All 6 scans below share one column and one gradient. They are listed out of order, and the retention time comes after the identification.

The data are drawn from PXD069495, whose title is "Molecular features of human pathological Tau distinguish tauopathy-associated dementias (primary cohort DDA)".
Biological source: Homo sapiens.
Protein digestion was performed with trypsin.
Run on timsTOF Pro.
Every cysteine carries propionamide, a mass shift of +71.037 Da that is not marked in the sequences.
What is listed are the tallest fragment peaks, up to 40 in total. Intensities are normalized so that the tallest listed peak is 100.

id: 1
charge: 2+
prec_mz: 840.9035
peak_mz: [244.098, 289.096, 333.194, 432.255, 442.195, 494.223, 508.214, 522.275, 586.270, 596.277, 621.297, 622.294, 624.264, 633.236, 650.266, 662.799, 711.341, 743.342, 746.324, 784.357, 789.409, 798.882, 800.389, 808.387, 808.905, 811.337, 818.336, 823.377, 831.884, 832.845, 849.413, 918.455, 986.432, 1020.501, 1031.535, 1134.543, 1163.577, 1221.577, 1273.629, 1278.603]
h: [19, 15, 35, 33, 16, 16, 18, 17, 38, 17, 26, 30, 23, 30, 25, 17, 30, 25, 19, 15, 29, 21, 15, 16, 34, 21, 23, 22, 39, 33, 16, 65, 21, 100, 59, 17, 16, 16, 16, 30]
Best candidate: LM[Oxidation]M[Oxidation]NQLEEDLVSAR
Match confidence: very high
Labelled peaks: 918.455 y8, 1031.535 y9, 831.884 precursor-H2O(2+), 333.194 y3, 808.905 precursor-CH4SO(2+), 432.255 y4, 633.236 b5-NH3, 789.409 y7, 650.266 b5, 746.324 b6-NH3, 1273.629 y11, 784.357 y13(2+)
Another precursor seems to contribute: CNLDGSGLEVIDAM[Oxidation]R (2+), giving 289.096 b2, 508.214 y4, 621.297 y5, 849.413 y7, 1163.577 y11, 1278.603 y12
Retention time: 57.8 min

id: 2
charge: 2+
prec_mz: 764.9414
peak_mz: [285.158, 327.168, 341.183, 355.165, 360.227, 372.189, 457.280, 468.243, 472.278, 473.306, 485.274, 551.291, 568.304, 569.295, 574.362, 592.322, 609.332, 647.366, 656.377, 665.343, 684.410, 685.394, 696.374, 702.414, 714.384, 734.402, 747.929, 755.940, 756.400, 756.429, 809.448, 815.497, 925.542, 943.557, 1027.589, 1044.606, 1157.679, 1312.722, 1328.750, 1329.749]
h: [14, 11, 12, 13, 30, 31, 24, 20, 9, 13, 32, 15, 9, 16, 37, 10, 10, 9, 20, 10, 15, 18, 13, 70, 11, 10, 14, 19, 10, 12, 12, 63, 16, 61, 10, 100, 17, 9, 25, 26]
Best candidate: SIGNLTQLQTLNVK
Match confidence: very high
Labelled peaks: 1044.606 y9, 702.414 y6, 815.497 y7, 943.557 y8, 574.362 y5, 485.274 b5, 372.189 b4, 360.227 y3, 1329.749 y12 iso1, 1328.750 y12, 457.280 a5, 468.243 b5-NH3, 656.377 y12-NH3(2+), 755.940 precursor-H2O(2+), 685.394 y6-NH3, 1157.679 y10, 925.542 y8-H2O, 569.295 b6-NH3, 684.410 y6-H2O, 285.158 IGN internal, 696.374 b7-H2O, 355.165 b4-NH3, 473.306 y4, 809.448 b8-H2O, 756.429 precursor-NH3(2+), 714.384 b7, 1027.589 y9-NH3, 472.278 y8(2+), 568.304 b6-H2O
Retention time: 65.6 min

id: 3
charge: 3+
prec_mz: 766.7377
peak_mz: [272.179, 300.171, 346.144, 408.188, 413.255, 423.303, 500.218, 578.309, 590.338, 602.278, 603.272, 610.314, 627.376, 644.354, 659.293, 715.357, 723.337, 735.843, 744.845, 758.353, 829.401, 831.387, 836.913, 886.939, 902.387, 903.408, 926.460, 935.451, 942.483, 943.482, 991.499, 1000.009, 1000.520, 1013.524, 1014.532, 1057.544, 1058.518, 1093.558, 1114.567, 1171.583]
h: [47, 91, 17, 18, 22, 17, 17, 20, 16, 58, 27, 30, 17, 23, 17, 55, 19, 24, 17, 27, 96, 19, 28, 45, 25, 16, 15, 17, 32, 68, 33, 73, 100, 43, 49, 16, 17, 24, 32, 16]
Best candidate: IWILTGDKQETAINIGHSCK
Match confidence: very high
Labelled peaks: 829.401 y7, 300.171 b2, 1000.009 y18(2+), 943.482 y17(2+), 602.278 y5, 715.357 y6, 1014.532 y9 iso1, 272.179 a2, 886.939 y16(2+), 1013.524 y9, 991.499 y18-NH3(2+), 942.483 y8, 1114.567 y10, 413.255 b3, 408.188 y3
Retention time: 59.9 min

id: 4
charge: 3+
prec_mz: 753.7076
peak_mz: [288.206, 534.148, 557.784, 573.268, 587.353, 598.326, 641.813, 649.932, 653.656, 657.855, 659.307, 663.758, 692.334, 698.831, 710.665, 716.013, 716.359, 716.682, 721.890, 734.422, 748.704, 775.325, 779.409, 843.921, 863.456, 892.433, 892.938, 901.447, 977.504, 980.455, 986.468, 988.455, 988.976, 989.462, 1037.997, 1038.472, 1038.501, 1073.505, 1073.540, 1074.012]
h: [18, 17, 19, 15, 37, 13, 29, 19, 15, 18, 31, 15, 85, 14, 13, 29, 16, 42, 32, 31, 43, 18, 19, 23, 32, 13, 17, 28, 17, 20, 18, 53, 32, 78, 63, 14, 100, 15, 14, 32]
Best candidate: IAVCDEDKLSHNEFIGEIR
Match confidence: very high
Labelled peaks: 1038.501 y17(2+) iso1, 692.334 y17(3+), 1037.997 y17(2+), 988.455 y16(2+), 587.353 y5, 721.890 y12(2+), 863.456 y7, 1074.012 y18(2+) iso1, 659.307 y16(3+), 734.422 y6, 641.813 b11(2+), 716.013 y18(3+), 901.447 y15(2+), 843.921 y14(2+), 779.409 y13(2+), 557.784 y9(2+), 657.855 y11(2+), 288.206 y2, 986.468 b17(2+), 977.504 y8, 534.148 CDED internal, 892.938 y15-NH3(2+), 573.268 b5, 1073.505 y18(2+), 698.831 b12(2+), 892.433 y15-H2O(2+)
Retention time: 57.2 min

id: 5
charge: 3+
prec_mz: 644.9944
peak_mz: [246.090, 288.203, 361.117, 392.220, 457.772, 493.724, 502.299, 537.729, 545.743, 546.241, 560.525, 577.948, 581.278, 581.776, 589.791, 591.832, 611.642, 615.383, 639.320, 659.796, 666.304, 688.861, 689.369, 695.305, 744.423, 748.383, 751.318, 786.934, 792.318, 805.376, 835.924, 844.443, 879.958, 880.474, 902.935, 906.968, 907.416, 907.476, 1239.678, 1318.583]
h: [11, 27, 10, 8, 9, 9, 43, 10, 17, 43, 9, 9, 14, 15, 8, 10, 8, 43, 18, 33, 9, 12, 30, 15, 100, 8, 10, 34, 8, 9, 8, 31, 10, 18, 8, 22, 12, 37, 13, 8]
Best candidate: CADPVHGPQNVEIVDIR
Match confidence: very high
Labelled peaks: 744.423 y6, 502.299 y4, 615.383 y5, 786.934 y14(2+), 659.796 b12(2+), 844.443 y15(2+), 288.203 y2, 639.320 precursor-NH3(3+), 545.743 b10(2+), 1239.678 y11, 688.861 y12(2+), 246.090 b2, 879.958 y16(2+), 751.318 b7, 591.832 y10(2+), 361.117 b3, 835.924 y15-NH3(2+), 1318.583 b12
Retention time: 54.2 min

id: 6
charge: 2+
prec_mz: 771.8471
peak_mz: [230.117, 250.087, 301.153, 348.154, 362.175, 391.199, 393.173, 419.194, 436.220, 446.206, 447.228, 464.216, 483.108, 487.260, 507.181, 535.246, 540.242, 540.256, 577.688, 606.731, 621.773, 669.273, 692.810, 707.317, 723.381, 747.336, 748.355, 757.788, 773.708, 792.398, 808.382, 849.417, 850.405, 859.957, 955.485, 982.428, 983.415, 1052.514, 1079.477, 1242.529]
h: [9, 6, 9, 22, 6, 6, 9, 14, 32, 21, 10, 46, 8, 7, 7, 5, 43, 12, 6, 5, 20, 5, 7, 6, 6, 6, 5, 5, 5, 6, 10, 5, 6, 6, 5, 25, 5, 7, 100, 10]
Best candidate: TGAAYPCFCSPQR
Match confidence: very high
Labelled peaks: 1079.477 y8, 464.216 b5, 540.242 y8(2+), 436.220 a5, 982.428 y7, 446.206 b5-H2O, 621.773 y9(2+), 808.382 y6, 1242.529 y9, 230.117 b3, 301.153 b4, 487.260 y4, 692.810 y11(2+)
Retention time: 41.3 min